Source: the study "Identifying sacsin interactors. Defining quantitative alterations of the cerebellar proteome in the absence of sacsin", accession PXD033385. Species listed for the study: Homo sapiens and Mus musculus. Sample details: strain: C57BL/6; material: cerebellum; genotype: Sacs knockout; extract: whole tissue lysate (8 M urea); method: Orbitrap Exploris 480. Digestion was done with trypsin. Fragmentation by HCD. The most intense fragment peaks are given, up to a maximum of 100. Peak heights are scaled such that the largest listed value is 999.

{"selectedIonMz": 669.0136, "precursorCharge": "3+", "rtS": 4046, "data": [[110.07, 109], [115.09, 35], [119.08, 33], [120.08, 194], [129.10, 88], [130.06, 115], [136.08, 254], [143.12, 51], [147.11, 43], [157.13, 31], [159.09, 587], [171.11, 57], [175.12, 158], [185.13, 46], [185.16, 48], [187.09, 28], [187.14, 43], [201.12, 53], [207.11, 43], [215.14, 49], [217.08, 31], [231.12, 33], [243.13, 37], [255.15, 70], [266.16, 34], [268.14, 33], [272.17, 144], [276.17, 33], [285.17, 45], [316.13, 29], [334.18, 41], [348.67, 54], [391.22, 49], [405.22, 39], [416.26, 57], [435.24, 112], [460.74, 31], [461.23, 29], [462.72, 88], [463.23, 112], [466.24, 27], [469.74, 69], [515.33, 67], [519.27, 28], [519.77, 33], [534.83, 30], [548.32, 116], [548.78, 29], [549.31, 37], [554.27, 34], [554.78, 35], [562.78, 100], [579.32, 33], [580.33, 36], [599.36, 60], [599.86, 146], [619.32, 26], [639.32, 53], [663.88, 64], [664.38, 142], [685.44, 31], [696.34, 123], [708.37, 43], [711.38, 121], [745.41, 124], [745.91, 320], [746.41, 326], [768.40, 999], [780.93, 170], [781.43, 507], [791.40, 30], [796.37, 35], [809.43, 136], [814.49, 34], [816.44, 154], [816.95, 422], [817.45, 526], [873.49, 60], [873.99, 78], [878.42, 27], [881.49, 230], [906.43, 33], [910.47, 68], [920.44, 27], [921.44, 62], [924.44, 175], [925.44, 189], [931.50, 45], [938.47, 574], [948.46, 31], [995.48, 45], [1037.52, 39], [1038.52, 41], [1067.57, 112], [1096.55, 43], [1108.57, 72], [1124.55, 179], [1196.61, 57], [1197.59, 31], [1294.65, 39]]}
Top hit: QRPEQGLEWIGYIYPR [0.99]
Calculated monoisotopic mass: 2004.0217 Da | Precursor error: -1.4 ppm | Matched intensity: 51% | Backbone bonds with an ion: 12 of 15 | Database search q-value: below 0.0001 | Source protein: Immunoglobulin heavy variable 1-78 (Ighv1-78, A0A0G2JGN3) | Taxon: Mus musculus | Observed mass: 2004.019 Da | Order taken from the database: Q1-R2, P3-Q5
Peak labels: 175.12 [y1], 272.17 [y2], 435.24 [y3], 548.32 [y4], 711.38 [y5], 768.40 [y6], 881.49 [y7], 1067.57 [y8], 1196.61 [y9], 285.17 [b2], 639.32 [b5], 696.34 [b6], 348.67 [b6++], 809.43 [b7], 405.22 [b7++], 938.47 [b8], 469.74 [b8++], 1124.55 [b9], 562.78 [b9++], 619.32 [b10++], 1294.65 [b11], 255.15 [y2-NH3], 268.14 [b2-NH3], 921.44 [b8-NH3], 460.74 [b8-H2O++], 461.23 [b8-NH3++], 554.27 [b9-NH3++], 781.43 [a7], 910.47 [a8], 1096.55 [a9], 143.12 [internal-GL-CO], 171.11 [internal-GL], 215.14 [internal-LE-CO], 243.13 [internal-LE], 316.13 [internal-EW], 334.18 [internal-IGY], 136.08 [immonium Y], 159.09 [immonium W]
Probable second peptide in the scan: KHEAIETDIAAYEERVQAVVAVAR (4+, m/z 667.86): 266.16 [b2], 416.26 [y4], 466.24 [b4], 515.33 [y5], 579.32 [b5], 708.37 [b6], 924.44 [b8], 1037.52 [b9], 1108.57 [b10]